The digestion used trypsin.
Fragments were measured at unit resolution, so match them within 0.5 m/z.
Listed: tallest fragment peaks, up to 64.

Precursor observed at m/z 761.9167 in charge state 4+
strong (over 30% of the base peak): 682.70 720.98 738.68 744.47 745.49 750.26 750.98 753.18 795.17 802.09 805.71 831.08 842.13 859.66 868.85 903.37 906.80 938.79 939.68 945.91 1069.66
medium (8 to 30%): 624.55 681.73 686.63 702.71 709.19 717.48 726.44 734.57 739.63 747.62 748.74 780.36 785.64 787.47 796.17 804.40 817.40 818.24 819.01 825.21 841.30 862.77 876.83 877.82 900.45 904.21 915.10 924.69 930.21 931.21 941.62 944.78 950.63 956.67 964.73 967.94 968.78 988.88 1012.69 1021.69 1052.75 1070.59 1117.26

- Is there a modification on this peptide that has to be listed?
  Negative.

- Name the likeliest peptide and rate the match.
  AASVLLSAVEEVASELLDSIDKPIAFQTK
P(correct): 99%
Close rivals: none

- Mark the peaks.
  804.40  y7
795.17  y14^2+
859.66  y15^2+
903.37  y16^2+
938.79  y17^2+
1052.75  y19^2+
1117.26  y20^2+
802.09  y22^3+
831.08  y23^3+
941.62  b10
785.64  b16^2+
842.13  b17^2+

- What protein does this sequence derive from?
  Latrophilin-3 (A0A8W8IV05), residues 456 to 484.

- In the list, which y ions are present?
  y7, y14, y15, y16, y17, y19, y20, y22 and y23.

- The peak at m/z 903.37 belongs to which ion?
  The ion y16^2+ gives the peak at m/z 903.37; it corresponds to the last 16 residues (SELLDSIDKPIAFQTK), charge 2+.